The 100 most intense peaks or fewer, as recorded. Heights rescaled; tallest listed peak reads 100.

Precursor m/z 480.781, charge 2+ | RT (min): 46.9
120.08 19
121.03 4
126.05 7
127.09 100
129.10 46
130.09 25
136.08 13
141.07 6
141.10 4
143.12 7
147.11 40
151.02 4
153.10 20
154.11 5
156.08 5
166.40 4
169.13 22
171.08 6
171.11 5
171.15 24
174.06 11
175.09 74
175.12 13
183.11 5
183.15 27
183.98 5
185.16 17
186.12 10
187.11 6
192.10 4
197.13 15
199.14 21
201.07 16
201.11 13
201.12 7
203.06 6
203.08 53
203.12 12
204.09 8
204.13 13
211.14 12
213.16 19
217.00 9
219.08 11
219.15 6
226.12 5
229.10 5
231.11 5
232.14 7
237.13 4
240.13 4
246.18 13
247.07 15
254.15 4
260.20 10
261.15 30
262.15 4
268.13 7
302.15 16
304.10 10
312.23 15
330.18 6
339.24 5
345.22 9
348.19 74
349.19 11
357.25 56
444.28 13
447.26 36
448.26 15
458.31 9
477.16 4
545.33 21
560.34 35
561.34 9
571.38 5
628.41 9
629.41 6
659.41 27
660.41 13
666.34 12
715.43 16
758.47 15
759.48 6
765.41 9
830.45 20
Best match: AMVVLVSGGK - near certain
PTMs: none | Monoisotopic mass: 959.5474 Da | Share of listed intensity explained: 43% | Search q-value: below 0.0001 | From protein: Iron ABC transporter, substrate-binding protein (PMI2957, B4EZW8) | Residues the ladder does not order: A1-M2
Annotated peaks: 147.11: y1 | 204.13: y2 | 261.15: y3 | 348.19: y4 | 447.26: y5 | 560.34: y6 | 659.41: y7 | 758.47: y8 | 203.08: b2 | 302.15: b3 | 129.10: y1-H2O | 130.09: y1-NH3 | 186.12: y2-H2O | 187.11: y2-NH3 | 330.18: y4-H2O | 175.09: a2 | 312.23: internal-VVL | 204.09: b2 M+1 | 349.19: y4 M+1 | 448.26: y5 M+1 | 561.34: y6 M+1 | 660.41: y7 M+1 | 759.48: y8 M+1
Likely also present: MDGITSPIK [z=2] - 247.07: b2 | 260.20: y2 | 304.10: b3 | 357.25: y3 | 444.28: y4 | 545.33: y5 | 715.43: y7

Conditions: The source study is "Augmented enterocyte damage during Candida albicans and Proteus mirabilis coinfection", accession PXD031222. The study covers Candida albicans and Proteus mirabilis HI4320. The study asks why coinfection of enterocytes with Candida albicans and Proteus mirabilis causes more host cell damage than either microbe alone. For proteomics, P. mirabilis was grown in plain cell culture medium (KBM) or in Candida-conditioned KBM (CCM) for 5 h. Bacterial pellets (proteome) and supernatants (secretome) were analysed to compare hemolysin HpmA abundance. Sample conditions: strain: HI4320; medium: KBM cell culture medium; treatment: none (unconditioned medium); time: 5 h. The sample was digested using trypsin. The mass spectrometer used for acquisition was Q Exactive HF.